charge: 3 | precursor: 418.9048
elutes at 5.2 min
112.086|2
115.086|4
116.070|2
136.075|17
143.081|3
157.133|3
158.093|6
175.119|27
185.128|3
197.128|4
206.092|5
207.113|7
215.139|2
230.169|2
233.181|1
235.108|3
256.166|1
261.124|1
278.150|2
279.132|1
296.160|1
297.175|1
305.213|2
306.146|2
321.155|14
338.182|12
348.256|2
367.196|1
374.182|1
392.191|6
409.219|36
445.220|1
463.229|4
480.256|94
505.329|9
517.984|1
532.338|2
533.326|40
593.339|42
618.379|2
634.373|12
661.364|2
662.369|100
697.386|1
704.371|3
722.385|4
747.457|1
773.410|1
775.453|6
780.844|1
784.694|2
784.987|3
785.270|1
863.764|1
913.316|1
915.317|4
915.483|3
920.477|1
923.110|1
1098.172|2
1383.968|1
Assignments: imm. R-NH3 112.09, y1-NH3 158.09, y1 175.12, intact tag 305.21, b2 505.33, b3 634.37
Matches: {"(tmtpro)-TVEFVAER": "85%"}
Mods: a TMTpro tag on the N-terminus
Formula: C50[13C]7H92N12[15N]2O17
Explained intensity: 11%
Cleavages seen: 3 of 7
Precursor neutral mass: 1253.693 Da
Order not fixed by the main ion series: T1-V2, F4-E7

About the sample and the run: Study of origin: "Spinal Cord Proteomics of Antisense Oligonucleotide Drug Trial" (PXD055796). The sample was obtained from Homo sapiens. Enzyme: trypsin. The spectra come from Orbitrap Astral, and fragmentation was by HCD.